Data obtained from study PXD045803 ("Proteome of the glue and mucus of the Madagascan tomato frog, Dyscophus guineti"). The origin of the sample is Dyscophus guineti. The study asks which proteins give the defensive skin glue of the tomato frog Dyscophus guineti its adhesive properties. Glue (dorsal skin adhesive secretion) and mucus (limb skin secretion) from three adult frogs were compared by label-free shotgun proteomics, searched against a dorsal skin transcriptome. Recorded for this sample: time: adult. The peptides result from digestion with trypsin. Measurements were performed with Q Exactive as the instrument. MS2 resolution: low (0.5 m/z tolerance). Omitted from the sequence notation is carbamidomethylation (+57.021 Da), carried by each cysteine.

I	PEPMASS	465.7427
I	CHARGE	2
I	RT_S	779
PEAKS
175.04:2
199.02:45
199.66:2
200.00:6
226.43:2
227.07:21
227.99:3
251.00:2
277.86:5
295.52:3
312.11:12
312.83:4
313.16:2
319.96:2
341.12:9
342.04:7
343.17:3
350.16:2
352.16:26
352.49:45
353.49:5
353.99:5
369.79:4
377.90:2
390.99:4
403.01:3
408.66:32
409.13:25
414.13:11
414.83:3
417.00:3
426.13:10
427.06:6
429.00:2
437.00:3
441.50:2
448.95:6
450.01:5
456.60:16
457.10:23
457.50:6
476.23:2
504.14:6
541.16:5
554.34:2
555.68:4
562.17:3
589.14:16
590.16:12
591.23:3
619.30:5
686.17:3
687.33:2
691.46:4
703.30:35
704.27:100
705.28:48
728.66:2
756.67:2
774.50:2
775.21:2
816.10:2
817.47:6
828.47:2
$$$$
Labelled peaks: y1 +R = 175.04; y2 +H = 312.11; y4 +YN[+0.9840] = 590.16; y4++ = 295.52; y5 +N = 704.27; y5++ = 352.49; b2 +II = 227.07; b3 +N = 341.12; b4 +Y = 504.14; b5 +N[+0.9840] = 619.30; y5-H2O = 686.17; a2 = 199.02; y3-H2O or y6++ = 409.13; p-H2O++ = 456.60; y5 isotope = 705.28
Candidate peptides:
- IINYN[+0.9840]HR (65%)
- IIN[+0.9840]YNHR (30%)
The fragments leave the site open.
From protein: Galectin (A0AAU7BBE0) | Protein positions: 117-123